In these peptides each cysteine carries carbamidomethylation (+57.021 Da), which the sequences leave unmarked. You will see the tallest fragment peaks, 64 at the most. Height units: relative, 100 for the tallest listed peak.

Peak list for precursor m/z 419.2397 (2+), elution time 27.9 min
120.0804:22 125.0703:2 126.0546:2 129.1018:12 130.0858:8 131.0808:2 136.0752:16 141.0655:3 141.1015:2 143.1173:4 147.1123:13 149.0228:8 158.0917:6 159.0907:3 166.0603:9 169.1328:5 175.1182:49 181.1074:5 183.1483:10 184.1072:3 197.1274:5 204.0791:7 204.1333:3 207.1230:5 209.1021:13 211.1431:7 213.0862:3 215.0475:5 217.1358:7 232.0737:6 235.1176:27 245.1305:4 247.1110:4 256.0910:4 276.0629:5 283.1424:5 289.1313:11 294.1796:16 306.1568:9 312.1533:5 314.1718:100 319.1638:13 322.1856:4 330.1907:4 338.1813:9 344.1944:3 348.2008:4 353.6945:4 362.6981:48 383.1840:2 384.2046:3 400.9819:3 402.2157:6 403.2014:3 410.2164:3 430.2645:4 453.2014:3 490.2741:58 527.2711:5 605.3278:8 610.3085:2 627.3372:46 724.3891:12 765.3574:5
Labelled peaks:
175.1182  y(1)
306.1568  y(2)
490.2741  y(4)
627.3372  y(5)
314.1718  y(5)++
724.3891  y(6)
362.6981  y(6)++
211.1431  b(2)
348.2008  b(3)
158.0917  y(1)-NH3
289.1313  y(2)-NH3
402.2157  y(3)-NH3
610.3085  y(5)-NH3
330.1907  b(3)-H2O
183.1483  a(2)
181.1074  int(HA-CO)
207.1230  int(PH-CO)
209.1021  int(HA)
217.1358  int(IM-CO)
235.1176  int(PH)
245.1305  int(IM)
322.1856  int(HAI)
Rank 1: LPHAIMR
ID confidence: 98%
Modifications: none | Formula: C37H64N12O8S | Monoisotopic mass: 836.4691 Da | Precursor error: -5.0 ppm | Bonds covered: 5 of 6 | Observed mass: 836.465 Da | Specificity: one end was not made by the enzyme | Residues the ladder does not order: A4-I5

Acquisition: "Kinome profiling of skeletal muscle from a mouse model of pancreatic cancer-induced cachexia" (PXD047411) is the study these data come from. In terms of species, the sample is from Mus musculus. Conditions of this sample: strain: C57BL/6J; material: quadriceps muscle; extract: multiplexed kinase inhibitor bead enrichment. The proteins had been digested by trypsin. Acquisition: HCD on Q Exactive HF.